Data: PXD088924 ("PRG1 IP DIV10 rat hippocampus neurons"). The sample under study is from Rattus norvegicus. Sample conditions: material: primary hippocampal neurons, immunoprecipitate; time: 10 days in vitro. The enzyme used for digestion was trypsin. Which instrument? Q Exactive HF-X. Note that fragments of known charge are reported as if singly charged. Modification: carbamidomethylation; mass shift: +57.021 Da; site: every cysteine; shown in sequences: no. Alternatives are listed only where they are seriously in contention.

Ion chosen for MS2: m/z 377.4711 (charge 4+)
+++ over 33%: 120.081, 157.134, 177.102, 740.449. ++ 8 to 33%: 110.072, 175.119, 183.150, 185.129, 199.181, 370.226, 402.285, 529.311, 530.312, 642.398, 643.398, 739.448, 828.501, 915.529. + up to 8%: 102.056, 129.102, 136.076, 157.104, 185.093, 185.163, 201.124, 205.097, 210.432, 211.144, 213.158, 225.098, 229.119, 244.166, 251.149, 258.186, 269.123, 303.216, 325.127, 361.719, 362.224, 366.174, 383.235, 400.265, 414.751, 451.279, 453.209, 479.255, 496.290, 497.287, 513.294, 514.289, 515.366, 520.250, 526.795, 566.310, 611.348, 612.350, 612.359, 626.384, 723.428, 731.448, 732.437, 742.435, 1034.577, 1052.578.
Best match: LIDLHSPSEIVKR
Est. probability: 99%
Mods: none | Molecular formula: C67H115N19O20 | Calculated monoisotopic mass: 1505.8566 Da | Precursor error: -0.8 ppm | Bond coverage: 8 of 12 | Protein match: Small ribosomal subunit protein uS10 (Rps20l3, A0A8I6AG52) | Protein's organism: Rattus norvegicus | Residues the ladder does not order: L1-L4, S8-E9
Marked peaks: Imm-E 102.056, Imm-H 110.072, y_1 175.119, a_2 199.181, y_4++ 258.186, y_2 303.216, y_3 402.285, y_7++ 414.751, y_4 515.366, y_9++ 526.795, y_6 731.448, y_7 828.501, y_8 915.529, y_9-H2O 1034.577, y_9 1052.578